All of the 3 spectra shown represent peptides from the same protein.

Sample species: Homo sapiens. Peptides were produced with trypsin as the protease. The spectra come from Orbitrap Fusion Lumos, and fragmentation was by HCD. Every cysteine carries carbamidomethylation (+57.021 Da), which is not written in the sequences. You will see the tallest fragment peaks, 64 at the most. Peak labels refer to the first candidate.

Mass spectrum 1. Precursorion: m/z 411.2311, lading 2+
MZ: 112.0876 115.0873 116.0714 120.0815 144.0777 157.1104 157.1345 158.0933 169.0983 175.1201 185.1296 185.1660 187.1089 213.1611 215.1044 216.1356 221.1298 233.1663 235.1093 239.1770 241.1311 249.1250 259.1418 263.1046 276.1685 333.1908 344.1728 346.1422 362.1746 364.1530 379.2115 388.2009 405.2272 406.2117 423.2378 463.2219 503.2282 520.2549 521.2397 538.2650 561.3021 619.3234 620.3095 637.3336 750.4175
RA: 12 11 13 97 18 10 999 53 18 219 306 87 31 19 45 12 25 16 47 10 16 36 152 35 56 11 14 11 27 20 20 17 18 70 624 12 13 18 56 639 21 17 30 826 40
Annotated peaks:
- 157.1345: a2
- 637.3336: y5
- 538.2650: y4
- 423.2378: y3
- 185.1296: b2
- 175.1201: y1
- 259.1418: y2-17
- 120.0815: immonium F
- 185.1660: internal LV-28
- 406.2117: y3-17
- 521.2397: y4-17
- 276.1685: y2
- 158.0933: y1-17
- 235.1093: internal N[+0.9840]F-28
- 215.1044: internal VN[+0.9840]
- 750.4175: y6
- 249.1250: internal FT
- 263.1046: internal N[+0.9840]F
- 187.1089: internal VN[+0.9840]-28
- 620.3095: y5-17
- 362.1746: internal VN[+0.9840]F
- 221.1298: internal FT-28
- 364.1530: internal N[+0.9840]FT
- 213.1611: internal LV
- 405.2272: y3-18
- 520.2549: y4-18
- 619.3234: y5-18
- 463.2219: internal VN[+0.9840]FT
- 112.0876: immonium R-17
- 346.1422: internal N[+0.9840]FT-18
- 157.1104: y1-18
First choice: ALVN[+0.9840]FTR - 0.99

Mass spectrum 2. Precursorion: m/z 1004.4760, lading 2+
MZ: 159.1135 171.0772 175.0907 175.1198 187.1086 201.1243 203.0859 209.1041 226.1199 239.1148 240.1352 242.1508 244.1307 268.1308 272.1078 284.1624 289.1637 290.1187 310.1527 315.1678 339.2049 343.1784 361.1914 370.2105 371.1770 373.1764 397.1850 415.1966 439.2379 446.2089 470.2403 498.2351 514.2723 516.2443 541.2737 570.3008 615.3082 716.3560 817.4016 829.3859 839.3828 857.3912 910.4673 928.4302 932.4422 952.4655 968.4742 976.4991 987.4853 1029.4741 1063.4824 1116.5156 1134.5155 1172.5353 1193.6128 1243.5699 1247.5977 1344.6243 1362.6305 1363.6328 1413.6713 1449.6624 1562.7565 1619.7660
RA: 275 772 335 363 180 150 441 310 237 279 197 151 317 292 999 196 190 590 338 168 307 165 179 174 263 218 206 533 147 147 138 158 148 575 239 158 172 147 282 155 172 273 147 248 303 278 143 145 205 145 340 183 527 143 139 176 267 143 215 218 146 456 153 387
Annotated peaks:
- 272.1078: b3-18
- 290.1187: b3
- 516.2443: y5
- 415.1966: y4
- 1134.5155: y11
- 1449.6624: y14
- 203.0859: b2
- 1619.7660: y16
- 1063.4824: y10
- 310.1527: internal THA
- 175.0907: a2
- 244.1307: internal SVG
- 209.1041: internal HA
- 932.4422: y9
- 817.4016: y8
- 239.1148: internal TH
- 159.1135: internal SV-28
- 1247.5977: y12
- 371.1770: b4-18
- 226.1199: internal SVG-18
- 373.1764: internal GLSD
- 1363.6328: y13 iso1
- 1362.6305: y13
- 397.1850: y4-18
- 1116.5156: y11-18
- 187.1086: internal SV
- 615.3082: y6
- 315.1678: internal ASVG
- 498.2351: y5-18
- 1562.7565: y15
- 201.1243: internal LS
- 446.2089: b5
- 716.3560: y7
- 1344.6243: y13-18
First choice: MASVGLSDIAMDTTVTHATS - 0.99

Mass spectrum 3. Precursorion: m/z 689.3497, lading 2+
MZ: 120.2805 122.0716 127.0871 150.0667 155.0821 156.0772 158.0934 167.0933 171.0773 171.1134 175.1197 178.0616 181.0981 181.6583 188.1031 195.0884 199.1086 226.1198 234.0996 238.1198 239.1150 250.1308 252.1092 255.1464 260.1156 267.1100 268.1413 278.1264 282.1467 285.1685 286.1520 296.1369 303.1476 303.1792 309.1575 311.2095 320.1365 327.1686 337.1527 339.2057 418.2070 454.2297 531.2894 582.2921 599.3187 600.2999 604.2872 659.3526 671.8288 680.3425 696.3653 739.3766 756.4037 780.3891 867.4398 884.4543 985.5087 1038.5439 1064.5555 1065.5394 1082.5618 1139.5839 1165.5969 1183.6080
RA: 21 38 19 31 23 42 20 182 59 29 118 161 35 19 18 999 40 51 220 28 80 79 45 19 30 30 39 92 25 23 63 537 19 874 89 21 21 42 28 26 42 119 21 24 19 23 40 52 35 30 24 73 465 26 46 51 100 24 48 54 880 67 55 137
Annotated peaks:
- 195.0884: b2
- 1082.5618: y10
- 303.1792: y2
- 296.1369: b3
- 756.4037: y7
- 167.0933: a2
- 1183.6080: y11
- 454.2297: internal PGALN[+0.9840]
- 175.1197: y1
- 985.5087: y9
- 278.1264: b3-18
- 309.1575: internal PTQ-18
- 239.1150: internal HT
- 739.3766: y7-17
- 286.1520: y2-17
- 1165.5969: y11-18
- 1065.5394: y10-17
- 659.3526: y6
- 884.4543: y8
- 226.1198: internal QP
- 1064.5555: y10-18
- 867.4398: y8-17
- 418.2070: y3
- 327.1686: internal PTQ
- 604.2872: b6-18
- 199.1086: internal TP
- 268.1413: a3
- 181.0981: internal TP-18
- 680.3425: parent-18^2+
- 171.1134: internal TP-28
- 339.2057: internal PGAL
- 582.2921: internal PGALN[+0.9840]Q
- 155.0821: internal PG
- 285.1685: y2-18
- 531.2894: y4
- 158.0934: y1-17
- 127.0871: internal PG-28
First choice: GHTPTQPGALN[+0.9840]QR - 0.99

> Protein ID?
Basement membrane-specific heparan sulfate proteoglycan core protein (HSPG2, P98160).